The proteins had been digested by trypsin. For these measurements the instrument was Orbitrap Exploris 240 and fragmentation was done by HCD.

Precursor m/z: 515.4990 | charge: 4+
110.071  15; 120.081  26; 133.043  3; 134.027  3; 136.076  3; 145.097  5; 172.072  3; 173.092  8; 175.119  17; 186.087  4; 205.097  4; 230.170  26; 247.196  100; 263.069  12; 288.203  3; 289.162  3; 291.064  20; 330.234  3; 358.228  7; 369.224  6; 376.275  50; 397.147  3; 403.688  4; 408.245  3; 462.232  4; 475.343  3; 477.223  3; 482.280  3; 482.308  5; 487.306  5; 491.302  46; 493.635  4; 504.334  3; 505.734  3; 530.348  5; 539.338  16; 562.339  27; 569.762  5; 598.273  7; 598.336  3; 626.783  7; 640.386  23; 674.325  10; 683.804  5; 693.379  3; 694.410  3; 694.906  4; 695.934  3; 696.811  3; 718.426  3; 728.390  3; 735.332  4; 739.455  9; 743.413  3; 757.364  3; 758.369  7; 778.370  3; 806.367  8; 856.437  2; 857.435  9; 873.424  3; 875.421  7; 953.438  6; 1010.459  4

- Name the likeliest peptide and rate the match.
  FGQGAHHAFGQGGNMADK(tmt), 0.99

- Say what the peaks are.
  376.275 (y1); 491.302 (y2); 562.339 (y3); 120.081 (Imm-F); 230.170 (cleaved tag); 110.071 (Imm-H); 806.367 (b8); 626.783 (b13++); 598.273 (b6); 953.438 (b9); 683.804 (b14++); 569.762 (b11++); 735.332 (b7); 205.097 (b2); 1010.459 (b10); 403.688 (b8++); 505.734 (b10++); 477.223 (b9++); 693.379 (y4); 778.370 (a8)

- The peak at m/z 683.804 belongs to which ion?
  m/z 683.804 represents b14++, namely the first 14 residues (FGQGAHHAFGQGGN), charge 2+.

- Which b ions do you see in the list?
  b2, b6, b7, b8, b9, b10, b11, b13 and b14.

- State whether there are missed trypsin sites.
  None present.